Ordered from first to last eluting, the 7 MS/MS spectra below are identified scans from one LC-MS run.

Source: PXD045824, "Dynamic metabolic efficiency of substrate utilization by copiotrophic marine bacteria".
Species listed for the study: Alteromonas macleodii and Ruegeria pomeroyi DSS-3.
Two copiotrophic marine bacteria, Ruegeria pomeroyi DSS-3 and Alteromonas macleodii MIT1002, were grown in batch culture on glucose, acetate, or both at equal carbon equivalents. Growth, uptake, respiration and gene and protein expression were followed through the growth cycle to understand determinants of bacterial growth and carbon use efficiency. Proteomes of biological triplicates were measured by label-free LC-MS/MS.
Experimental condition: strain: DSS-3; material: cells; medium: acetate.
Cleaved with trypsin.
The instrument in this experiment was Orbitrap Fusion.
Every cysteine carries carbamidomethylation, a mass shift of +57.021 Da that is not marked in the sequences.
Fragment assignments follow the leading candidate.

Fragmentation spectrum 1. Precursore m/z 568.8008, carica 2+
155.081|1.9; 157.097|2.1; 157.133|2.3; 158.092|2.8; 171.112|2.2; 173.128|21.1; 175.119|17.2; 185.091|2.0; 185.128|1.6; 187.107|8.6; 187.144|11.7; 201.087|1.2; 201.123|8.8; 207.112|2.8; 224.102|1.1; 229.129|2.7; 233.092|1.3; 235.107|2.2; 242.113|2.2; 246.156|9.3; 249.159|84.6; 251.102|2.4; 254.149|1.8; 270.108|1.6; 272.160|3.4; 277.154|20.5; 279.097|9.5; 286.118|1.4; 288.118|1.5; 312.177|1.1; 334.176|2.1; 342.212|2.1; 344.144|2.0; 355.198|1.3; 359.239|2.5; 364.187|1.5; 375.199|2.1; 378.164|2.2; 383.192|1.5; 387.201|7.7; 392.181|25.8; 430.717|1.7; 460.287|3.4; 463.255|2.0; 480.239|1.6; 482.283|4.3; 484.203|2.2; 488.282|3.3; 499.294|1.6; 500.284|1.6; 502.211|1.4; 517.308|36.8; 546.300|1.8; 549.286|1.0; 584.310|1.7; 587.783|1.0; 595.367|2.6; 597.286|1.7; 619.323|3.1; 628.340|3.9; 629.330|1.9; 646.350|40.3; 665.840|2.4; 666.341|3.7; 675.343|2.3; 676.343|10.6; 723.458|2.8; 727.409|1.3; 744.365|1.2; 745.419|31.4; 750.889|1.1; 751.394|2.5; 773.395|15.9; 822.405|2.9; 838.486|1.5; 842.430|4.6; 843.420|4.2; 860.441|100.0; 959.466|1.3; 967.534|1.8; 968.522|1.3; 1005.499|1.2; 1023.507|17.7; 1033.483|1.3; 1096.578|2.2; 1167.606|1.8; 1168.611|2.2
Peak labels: 175.12 -> y1 +R, 246.16 -> y2 +A, 359.24 -> y3 +I, 460.29 -> y4 +T, 517.31 -> y5 +G, 646.35 -> y6 +E, 745.42 -> y7 +V, 860.44 -> y8 +D, 1023.51 -> y9 +Y, 277.15 -> b2 +LY, 392.18 -> b3 +D, 158.09 -> y1-NH3, 229.13 -> y2-NH3, 342.21 -> y3-NH3, 499.29 -> y5-H2O, 500.28 -> y5-NH3, 628.34 -> y6-H2O, 629.33 -> y6-NH3, 727.41 -> y7-H2O, 842.43 -> y8-H2O, 843.42 -> y8-NH3, 1005.50 -> y9-H2O, 249.16 -> a2, 364.19 -> a3, 157.13 -> internal-IA-CO, 185.13 -> internal-IA, 251.10 -> internal-YD-CO, 270.11 -> internal-EGT-H2O, 279.10 -> internal-YD, 288.12 -> internal-EGT, 344.14 -> internal-DVE, 378.16 -> internal-YDV
Ranking:
1. LYDVEGTIAR - near certain, 99%
Likely co-fragmented peptide: TVAVYAEEDKLGLHR [z=3] - 201.12 -> b2, 272.16 -> b3, 312.18 -> y2, 482.28 -> y4, 595.37 -> y5, 723.46 -> y6, 838.49 -> y7, 967.53 -> y8, 1096.58 -> y9, 1167.61 -> y10

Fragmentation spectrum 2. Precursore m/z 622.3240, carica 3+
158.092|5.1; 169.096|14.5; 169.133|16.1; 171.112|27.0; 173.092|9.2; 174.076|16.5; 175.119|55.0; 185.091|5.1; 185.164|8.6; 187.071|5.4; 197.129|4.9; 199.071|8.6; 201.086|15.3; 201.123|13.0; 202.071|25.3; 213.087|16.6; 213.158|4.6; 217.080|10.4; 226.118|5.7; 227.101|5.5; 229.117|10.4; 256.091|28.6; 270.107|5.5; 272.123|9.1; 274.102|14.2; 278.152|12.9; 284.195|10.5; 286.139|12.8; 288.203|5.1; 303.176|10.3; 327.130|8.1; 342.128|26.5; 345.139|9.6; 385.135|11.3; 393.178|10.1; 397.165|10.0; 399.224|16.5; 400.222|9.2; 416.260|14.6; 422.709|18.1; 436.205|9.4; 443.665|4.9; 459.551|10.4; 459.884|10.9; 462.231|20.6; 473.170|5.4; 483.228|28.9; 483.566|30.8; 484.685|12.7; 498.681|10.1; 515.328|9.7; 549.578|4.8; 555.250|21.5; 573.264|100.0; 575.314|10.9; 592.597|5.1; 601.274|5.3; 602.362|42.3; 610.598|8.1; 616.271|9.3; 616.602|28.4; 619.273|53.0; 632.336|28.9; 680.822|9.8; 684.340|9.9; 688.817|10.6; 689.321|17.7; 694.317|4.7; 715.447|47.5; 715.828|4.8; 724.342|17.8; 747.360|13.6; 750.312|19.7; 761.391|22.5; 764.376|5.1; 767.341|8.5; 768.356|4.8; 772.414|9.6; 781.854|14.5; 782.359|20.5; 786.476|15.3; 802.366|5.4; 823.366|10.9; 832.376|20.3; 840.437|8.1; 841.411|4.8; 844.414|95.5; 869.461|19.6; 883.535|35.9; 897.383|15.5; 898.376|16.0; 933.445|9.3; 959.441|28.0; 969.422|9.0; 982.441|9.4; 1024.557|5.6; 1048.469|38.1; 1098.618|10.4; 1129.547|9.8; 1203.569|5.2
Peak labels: 175.12 -> y1 +R, 288.20 -> y2 +I, 416.26 -> y3 +Q, 515.33 -> y4 +V, 602.36 -> y5 +S, 715.45 -> y6 +L, 786.48 -> y7 +A, 883.54 -> y8 +P, 1098.62 -> y10 +SQ, 272.12 -> b3 +AAE, 767.34 -> b7, 982.44 -> b9 +SQ, 158.09 -> y1-NH3
Ranking:
1. AAEVCHVSQPALSVQIR - very likely, 90%
Likely co-fragmented peptide: LGIDPDSEIGAR [z=2] - 171.11 -> b2, 284.20 -> b3, 303.18 -> y3, 399.22 -> b4, 632.34 -> y6, 747.36 -> y7, 844.41 -> y8, 959.44 -> y9, 1129.55 -> y11

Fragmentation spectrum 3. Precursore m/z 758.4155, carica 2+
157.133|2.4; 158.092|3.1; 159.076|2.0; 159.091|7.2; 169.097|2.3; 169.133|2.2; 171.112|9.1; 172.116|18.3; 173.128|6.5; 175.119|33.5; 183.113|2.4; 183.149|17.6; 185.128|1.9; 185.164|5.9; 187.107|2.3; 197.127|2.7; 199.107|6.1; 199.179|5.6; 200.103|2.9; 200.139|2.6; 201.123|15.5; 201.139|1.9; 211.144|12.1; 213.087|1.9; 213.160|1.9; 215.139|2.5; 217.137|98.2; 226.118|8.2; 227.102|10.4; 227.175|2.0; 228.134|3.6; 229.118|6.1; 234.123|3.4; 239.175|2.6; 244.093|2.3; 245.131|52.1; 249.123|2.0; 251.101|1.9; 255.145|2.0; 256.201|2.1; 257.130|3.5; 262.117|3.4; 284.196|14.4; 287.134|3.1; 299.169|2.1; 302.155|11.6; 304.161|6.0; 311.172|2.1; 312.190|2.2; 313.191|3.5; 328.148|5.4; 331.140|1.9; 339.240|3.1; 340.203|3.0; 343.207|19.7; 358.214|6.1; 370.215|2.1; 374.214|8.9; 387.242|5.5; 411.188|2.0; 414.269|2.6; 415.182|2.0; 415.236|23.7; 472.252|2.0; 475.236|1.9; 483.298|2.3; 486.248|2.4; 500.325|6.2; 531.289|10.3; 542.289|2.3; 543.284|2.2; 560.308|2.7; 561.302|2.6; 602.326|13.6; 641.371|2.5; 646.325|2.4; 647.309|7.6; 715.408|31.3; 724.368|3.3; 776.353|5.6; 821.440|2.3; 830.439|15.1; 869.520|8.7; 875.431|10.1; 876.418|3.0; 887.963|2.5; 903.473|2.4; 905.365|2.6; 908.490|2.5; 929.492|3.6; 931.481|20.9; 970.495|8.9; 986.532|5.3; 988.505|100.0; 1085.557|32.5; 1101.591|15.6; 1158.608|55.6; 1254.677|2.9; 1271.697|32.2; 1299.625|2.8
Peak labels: 175.12 -> y1 +R, 304.16 -> y2 +E, 531.29 -> y4 +NI, 602.33 -> y5 +A, 715.41 -> y6 +L, 830.44 -> y7 +D, 931.48 -> y8 +T, 988.51 -> y9 +G, 1101.59 -> y10 +I, 1158.61 -> y11 +G, 1271.70 -> y12 +L, 245.13 -> b2 +MI, 358.21 -> b3 +L, 415.24 -> b4 +G, 158.09 -> y1-NH3, 287.13 -> y2-NH3, 970.50 -> y9-H2O, 486.25 -> y9-NH3(2+), 542.29 -> y10-H2O(2+), 1254.68 -> y12-NH3, 340.20 -> b3-H2O, 217.14 -> a2, 387.24 -> a4, 157.13 -> internal-LA-CO, 159.08 -> internal-GT, 171.11 -> internal-LG, 185.13 -> internal-LA, 199.18 -> internal-IL-CO, 200.14 -> internal-NI-CO, 201.12 -> internal-DL-CO, 227.18 -> internal-IL, 228.13 -> internal-NI, 229.12 -> internal-DL, 284.20 -> internal-ILG, 299.17 -> internal-LAN
Ranking:
1. MILGIGTDLANIER - near certain, 99%

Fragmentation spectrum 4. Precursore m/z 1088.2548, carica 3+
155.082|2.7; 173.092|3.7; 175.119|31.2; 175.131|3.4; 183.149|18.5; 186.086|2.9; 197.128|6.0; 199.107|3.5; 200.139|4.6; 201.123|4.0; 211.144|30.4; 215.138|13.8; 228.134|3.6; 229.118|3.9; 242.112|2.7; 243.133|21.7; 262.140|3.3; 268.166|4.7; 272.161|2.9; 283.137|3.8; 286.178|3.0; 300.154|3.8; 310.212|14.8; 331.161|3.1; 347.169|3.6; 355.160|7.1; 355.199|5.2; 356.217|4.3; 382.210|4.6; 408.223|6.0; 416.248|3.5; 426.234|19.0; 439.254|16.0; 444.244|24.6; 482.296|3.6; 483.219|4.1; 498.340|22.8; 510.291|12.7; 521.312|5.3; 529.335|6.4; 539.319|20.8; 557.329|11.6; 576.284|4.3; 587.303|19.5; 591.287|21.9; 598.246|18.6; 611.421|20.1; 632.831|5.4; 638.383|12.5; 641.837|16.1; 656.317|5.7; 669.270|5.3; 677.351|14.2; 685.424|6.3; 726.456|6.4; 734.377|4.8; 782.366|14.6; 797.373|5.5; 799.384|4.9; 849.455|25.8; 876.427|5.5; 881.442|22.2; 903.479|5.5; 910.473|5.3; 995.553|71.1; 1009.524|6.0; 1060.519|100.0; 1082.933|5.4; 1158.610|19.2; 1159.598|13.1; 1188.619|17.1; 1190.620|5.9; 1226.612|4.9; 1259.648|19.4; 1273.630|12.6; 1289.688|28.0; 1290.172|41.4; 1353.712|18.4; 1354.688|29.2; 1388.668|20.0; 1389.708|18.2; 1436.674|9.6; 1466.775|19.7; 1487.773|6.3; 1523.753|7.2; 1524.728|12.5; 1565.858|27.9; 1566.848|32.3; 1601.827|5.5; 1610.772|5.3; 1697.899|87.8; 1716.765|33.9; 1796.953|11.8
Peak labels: 175.12 -> y1 +R, 347.17 -> y3 +GD, 591.29 -> y5 +PF, 1060.52 -> y9, 1188.62 -> y10 +K, 1259.65 -> y11 +A, 1487.77 -> y13 +VE, 1697.90 -> y15 +PL, 849.46 -> y15(2+), 1796.95 -> y16 +V, 1289.69 -> y25(2+), 272.16 -> b3 +LGT, 444.24 -> b5 +TA, 557.33 -> b6 +L, 685.42 -> b7 +K, 641.84 -> b14(2+), 1353.71 -> b15 +A, 677.35 -> b15(2+), 1466.78 -> b16 +I, 1565.86 -> b17 +V, 1566.85 -> y31-NH3(2+), 355.20 -> b4-H2O, 426.23 -> b5-H2O, 539.32 -> b6-H2O, 632.83 -> b14-H2O(2+), 416.25 -> a5, 529.34 -> a6, 155.08 -> internal-PG, 173.09 -> internal-TA, 183.15 -> internal-PL-CO, 197.13 -> internal-VP, 200.14 -> internal-AK, 201.12 -> internal-VE-CO, 211.14 -> internal-PL, 229.12 -> internal-VE, 268.17 -> internal-TAL-H2O, 286.18 -> internal-TAL, 300.15 -> internal-DAI, 310.21 -> internal-IVP, 331.16 -> internal-GTTA, 355.16 -> internal-PGAE, 439.25 -> internal-PLVE, 483.22 -> internal-PGAEGA, 510.29 -> internal-PLVEA, 638.38 -> internal-PLVEAK
Ranking:
1. LGTTALKPGAEGADAIVPLVEAKPIMQPFGDR - very likely, 90%

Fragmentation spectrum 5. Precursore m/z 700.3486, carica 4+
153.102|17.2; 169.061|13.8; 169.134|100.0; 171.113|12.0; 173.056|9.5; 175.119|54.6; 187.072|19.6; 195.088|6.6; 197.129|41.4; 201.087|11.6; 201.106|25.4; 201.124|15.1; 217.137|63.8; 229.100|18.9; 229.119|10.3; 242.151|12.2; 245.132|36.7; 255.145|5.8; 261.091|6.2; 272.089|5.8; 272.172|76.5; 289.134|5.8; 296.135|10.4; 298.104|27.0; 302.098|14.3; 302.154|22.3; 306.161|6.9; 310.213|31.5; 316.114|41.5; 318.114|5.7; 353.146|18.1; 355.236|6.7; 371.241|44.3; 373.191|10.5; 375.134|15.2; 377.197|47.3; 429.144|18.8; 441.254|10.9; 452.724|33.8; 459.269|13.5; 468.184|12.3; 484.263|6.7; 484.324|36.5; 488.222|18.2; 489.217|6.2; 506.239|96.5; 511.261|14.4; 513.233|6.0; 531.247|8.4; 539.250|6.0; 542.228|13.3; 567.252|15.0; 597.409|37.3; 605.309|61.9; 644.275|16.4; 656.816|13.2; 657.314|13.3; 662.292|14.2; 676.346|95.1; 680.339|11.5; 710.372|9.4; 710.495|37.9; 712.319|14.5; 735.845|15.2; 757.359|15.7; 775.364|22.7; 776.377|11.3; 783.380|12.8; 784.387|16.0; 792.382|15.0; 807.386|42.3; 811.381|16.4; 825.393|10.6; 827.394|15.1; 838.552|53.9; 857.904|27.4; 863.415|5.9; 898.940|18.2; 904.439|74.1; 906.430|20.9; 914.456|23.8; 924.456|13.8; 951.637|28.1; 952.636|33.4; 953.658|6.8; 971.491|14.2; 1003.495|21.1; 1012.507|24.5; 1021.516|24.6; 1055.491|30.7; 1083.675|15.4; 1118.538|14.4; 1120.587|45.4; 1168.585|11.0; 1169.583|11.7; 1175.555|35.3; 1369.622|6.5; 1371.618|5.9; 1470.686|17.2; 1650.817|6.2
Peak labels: 175.12 -> y1 +R, 306.16 -> y2 +M, 377.20 -> y3 +A, 506.24 -> y4 +E, 605.31 -> y5 +V, 676.35 -> y6 +A, 807.39 -> y7 +M, 904.44 -> y8 +P, 452.72 -> y8(2+), 1003.50 -> y9 +V, 1118.54 -> y10 +D, 1175.56 -> y11 +G, 656.82 -> y12(2+) +H, 1369.62 -> y13 +G, 1470.69 -> y14 +T, 735.85 -> y14(2+), 792.38 -> y15(2+) +I, 857.90 -> y16(2+) +M, 914.46 -> y17(2+) +I, 1012.51 -> y19(2+) +PV, 245.13 -> b2 +LM, 302.15 -> b3 +G, 373.19 -> b4 +A, 488.22 -> b5 +D, 662.29 -> b7 +SS, 775.36 -> b8 +L, 971.49 -> b10 +PV, 289.13 -> y2-NH3, 489.22 -> y4-NH3, 783.38 -> y15-H2O(2+), 644.28 -> b7-H2O, 757.36 -> b8-H2O, 217.14 -> a2, 169.13 -> internal-PV-CO, 171.11 -> internal-AV, 173.06 -> internal-GD, 187.07 -> internal-AD, 195.09 -> internal-GH, 197.13 -> internal-PV, 201.09 -> internal-EA, 201.11 -> internal-PM-CO, 201.12 -> internal-SL, 229.10 -> internal-PM, 229.12 -> internal-VE, 296.14 -> internal-TGH, 310.21 -> internal-LPV, 375.13 -> internal-MGAD, 441.25 -> internal-PVIM, 657.31 -> y12(2+) M+1
Ranking:
1. LMGADSSLPVIMITGHGDVPMAVEAMR - near certain, 99%

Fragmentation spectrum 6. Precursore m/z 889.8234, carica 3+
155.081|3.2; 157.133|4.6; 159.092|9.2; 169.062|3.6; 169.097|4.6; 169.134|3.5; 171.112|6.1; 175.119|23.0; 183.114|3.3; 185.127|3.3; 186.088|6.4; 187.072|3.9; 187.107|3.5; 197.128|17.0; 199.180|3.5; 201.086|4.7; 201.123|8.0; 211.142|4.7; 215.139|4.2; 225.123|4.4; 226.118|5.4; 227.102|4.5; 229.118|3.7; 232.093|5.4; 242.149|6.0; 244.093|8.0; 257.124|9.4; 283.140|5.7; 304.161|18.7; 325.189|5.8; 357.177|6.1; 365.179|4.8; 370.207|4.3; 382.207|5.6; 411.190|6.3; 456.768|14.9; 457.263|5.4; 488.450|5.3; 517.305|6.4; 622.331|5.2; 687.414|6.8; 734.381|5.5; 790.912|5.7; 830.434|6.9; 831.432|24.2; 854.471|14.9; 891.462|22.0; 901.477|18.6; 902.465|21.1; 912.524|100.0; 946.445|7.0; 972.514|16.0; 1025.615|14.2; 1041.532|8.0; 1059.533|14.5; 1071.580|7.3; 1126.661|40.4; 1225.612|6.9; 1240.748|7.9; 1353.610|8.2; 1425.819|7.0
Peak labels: 175.12 -> y1 +R, 517.31 -> y5, 687.41 -> y7 +GL, 912.52 -> y9 +PQ, 456.77 -> y9(2+), 1025.62 -> y10 +L, 1126.66 -> y11 +T, 232.09 -> b3 +SSG, 946.45 -> b11, 1059.53 -> b12 +L, 1041.53 -> b12-H2O, 242.15 -> internal-LAG, 257.12 -> internal-AGQ, 283.14 -> internal-PQG, 370.21 -> internal-LAGQ
Ranking:
1. SSGLGGTASDLLLAGQITLPQGLGLTAR - very likely, 90%

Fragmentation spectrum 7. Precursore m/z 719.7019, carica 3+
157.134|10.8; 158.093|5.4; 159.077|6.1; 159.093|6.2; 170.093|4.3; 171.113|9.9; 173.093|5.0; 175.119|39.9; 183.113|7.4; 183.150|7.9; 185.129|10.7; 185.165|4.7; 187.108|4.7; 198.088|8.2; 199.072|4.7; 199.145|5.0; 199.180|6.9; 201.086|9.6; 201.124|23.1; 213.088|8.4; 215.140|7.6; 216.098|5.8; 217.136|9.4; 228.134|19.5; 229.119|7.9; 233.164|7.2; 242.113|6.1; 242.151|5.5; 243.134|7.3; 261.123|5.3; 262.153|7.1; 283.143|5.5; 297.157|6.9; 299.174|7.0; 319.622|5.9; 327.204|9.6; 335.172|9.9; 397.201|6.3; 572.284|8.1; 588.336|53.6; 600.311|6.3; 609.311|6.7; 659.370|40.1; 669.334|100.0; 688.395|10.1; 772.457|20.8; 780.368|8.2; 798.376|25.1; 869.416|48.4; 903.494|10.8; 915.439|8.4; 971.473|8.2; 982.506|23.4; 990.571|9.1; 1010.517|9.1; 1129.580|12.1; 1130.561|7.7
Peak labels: 175.12 -> y1 +R, 262.15 -> y2 +S, 572.28 -> y4 +YF, 669.33 -> y5 +P, 335.17 -> y5(2+), 798.38 -> y6 +E, 869.42 -> y7 +A, 982.51 -> y8 +L, 1129.58 -> y9 +F, 216.10 -> b3 +GGT, 915.44 -> b10, 158.09 -> y1-NH3, 780.37 -> y6-H2O, 198.09 -> b3-H2O, 297.16 -> b4-H2O, 1010.52 -> b11-H2O, 157.13 -> internal-AL-CO, 159.08 -> internal-GT, 173.09 -> internal-AE-CO, 183.11 -> internal-TV-H2O, 185.13 -> internal-AL, 201.09 -> internal-AE, 201.12 -> internal-TV, 215.14 -> internal-LE-CO, 229.12 -> internal-VE, 242.15 -> internal-GAL, 243.13 -> internal-LE, 261.12 -> internal-PY
Ranking:
1. GGTVETGALELFLAEPYFSR - near certain, 99%
Likely co-fragmented peptide: LNAFTAMYNDLMLAPSGLSK [z=3] - 228.13 -> b2, 299.17 -> b3, 588.34 -> y6, 659.37 -> y7, 772.46 -> y8, 903.49 -> y9